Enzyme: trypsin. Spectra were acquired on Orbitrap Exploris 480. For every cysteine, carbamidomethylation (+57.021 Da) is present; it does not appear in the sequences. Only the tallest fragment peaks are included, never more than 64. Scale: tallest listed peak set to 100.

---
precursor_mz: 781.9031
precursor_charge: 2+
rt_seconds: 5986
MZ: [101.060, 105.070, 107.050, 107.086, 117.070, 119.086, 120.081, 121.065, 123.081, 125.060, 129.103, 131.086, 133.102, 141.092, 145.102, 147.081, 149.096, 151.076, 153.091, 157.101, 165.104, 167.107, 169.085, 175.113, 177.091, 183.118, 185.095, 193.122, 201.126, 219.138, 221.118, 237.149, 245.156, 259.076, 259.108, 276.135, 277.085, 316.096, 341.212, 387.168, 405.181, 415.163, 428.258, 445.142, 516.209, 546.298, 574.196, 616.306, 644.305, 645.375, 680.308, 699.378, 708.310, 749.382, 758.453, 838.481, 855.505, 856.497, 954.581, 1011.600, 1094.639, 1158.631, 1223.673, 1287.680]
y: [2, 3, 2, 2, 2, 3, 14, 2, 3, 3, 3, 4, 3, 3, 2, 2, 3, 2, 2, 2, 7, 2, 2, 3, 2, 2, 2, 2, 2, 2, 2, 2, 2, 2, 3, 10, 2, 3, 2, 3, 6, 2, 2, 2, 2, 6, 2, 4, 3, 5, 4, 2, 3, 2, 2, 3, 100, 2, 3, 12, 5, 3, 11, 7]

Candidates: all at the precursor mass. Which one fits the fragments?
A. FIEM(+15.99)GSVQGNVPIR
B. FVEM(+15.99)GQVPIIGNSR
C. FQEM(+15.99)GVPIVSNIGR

The peptide is FQEM(+15.99)GVPIVSNIGR (C). Matched b and y ions per candidate: 0 for A, 4 for B and 12 for C.

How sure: 99%
What each peak is: 120.081 -> immonium F | 259.076 -> int EM(+15.99)-H2O | 259.108 -> b2-NH3 | 276.135 -> b2 | 277.085 -> int EM(+15.99) | 387.168 -> b3-H2O | 405.181 -> b3 | 428.258 -> y8²⁺ | 546.298 -> y5 | 644.305 -> b6-CH4SO | 645.375 -> y6 | 680.308 -> a6 | 708.310 -> b6 | 758.453 -> y7 | 838.481 -> y8-NH3 | 855.505 -> y8 | 954.581 -> y9 | 1011.600 -> y10 | 1094.639 -> y11-CH4SO | 1158.631 -> y11 | 1223.673 -> y12-CH4SO | 1287.680 -> y12